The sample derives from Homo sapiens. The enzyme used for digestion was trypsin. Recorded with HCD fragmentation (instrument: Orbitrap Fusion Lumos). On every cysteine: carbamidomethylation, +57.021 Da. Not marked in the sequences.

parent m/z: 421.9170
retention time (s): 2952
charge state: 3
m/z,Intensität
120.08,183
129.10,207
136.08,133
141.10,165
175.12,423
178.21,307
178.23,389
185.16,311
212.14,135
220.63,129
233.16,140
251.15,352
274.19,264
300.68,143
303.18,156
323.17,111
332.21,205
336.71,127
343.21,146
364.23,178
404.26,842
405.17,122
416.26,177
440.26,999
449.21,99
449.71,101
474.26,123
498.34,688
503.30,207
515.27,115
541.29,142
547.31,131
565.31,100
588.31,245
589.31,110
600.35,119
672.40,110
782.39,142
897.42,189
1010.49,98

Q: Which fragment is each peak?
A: 175.12: y1; 251.15: b2; 364.23: b3; 498.34: y4

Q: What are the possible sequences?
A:
1) LHLCK[GG]PLIR (secure)